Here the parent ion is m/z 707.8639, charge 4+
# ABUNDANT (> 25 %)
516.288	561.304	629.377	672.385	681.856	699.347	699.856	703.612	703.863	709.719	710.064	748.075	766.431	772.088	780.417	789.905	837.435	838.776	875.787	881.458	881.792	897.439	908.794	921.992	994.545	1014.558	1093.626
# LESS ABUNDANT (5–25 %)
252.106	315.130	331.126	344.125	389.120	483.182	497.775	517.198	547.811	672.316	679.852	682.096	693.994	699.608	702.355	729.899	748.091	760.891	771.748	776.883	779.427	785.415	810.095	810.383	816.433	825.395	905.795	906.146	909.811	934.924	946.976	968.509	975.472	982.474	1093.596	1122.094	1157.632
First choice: NAESNADVK[Carbamidomethyl]GLDVDHLVIDHIQVNR
Chance of being right: 70%
Measured neutral mass: 2827.426 Da
Assigned peaks: 315.130 is b3 | 331.126 is internal ESN | 497.775 is y8 2+ | 516.288 is y4 | 629.377 is y5 | 672.385 is y11 2+ | 703.612 is precursor-NH3 4+ | 703.863 is precursor-NH3 4+ isotope | 709.719 is y18 3+ | 729.899 is y12 2+ | 748.075 is y19 3+ | 766.431 is y6 | 771.748 is y20 3+ | 772.088 is y20 3+ isotope | 779.427 is y13 2+ | 838.776 is y22 3+ | 881.458 is y7 | 881.792 is y23 3+ | 921.992 is y16 2+ | 994.545 is y8 | 1014.558 is y17 2+ | 1093.626 is y9

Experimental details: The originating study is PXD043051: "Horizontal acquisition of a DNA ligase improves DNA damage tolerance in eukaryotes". Species sampled: Adineta vaga. Recorded for this sample: material: whole animal soluble protein extract. Protease for the digest: trypsin. The instrument was timsTOF Pro.